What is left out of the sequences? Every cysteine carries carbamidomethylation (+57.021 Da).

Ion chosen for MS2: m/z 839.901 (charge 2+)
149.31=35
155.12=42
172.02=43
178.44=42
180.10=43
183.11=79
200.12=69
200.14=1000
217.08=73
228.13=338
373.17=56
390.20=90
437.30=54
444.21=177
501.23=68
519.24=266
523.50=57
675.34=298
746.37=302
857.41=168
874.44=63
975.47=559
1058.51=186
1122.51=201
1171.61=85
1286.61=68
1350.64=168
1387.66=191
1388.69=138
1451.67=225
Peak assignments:
390.20 y3 +NEK
519.24 y4 +E
675.34 y6 +GV
746.37 y7 +A
874.44 y8 +Q
975.47 y9 +T
1122.51 y10 +M[+15.9949]
1350.64 y12 +DL
1451.67 y13 +T
228.13 b2 +NI
444.21 b4 +TD
373.17 y3-NH3
501.23 y4-H2O
857.41 y8-NH3
1058.51 y10-CH4SO
200.14 a2
217.08 int(TD)
Best match: NITDLM[+15.9949]TQAGVENEK
ID confidence: firm
Other possibilities: none
Modifications: oxidation on M6
Elemental formula: C68H115N19O28S
Calculated monoisotopic mass: 1677.7880 Da
Matched intensity: 82%
Bonds covered: 10 of 14
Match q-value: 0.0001

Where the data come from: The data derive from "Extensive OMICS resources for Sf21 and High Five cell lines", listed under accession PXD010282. The study covers Spodoptera frugiperda and Trichoplusia ni. Experimental condition: strain: High Five; material: cells; extract: tryptic peptides, high pH reversed-phase prefractionated; method: MaxQuant Andromeda peak list, HCD FTMS. Cleavage enzyme: trypsin. The software merged each recognised isotope cluster into one peak at charge 1.